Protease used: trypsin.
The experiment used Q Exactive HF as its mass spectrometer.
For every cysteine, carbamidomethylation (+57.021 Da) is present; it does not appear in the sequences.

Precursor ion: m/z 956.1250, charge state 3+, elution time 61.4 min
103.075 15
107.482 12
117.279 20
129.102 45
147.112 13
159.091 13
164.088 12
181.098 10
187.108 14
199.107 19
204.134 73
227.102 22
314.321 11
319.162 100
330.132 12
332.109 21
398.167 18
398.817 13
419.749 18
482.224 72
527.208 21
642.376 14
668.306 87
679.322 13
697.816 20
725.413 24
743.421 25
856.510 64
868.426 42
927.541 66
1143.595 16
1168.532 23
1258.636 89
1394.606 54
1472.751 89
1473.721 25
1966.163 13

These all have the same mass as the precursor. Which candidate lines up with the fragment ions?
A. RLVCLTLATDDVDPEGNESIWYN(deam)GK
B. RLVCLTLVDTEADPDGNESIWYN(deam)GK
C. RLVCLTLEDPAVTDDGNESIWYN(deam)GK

Select A (RLVCLTLATDDVDPEGNESIWYN(deam)GK).

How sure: near certain
Fragment matches: y3+ at 319.162; b13+ at 1472.751; b11+ at 1258.636; y5+ at 668.306; y2+ at 204.134; y4+ at 482.224; b8+ at 927.541; b7+ at 856.510; y12+ at 1394.606; y1-H2O+ at 129.102; y7+ at 868.426; b6+ at 743.421; b6-H2O+ at 725.413; y10+ at 1168.532; int. PE at 227.102; int. TDD at 332.109; int. PEGNE at 527.208; y12++ at 697.816; int. PE-CO at 199.107; b7-H2O++ at 419.749; int. PEGN at 398.167; y2-NH3+ at 187.108; b5+ at 642.376; y1+ at 147.112; Imm-W at 159.091; int. DDV at 330.132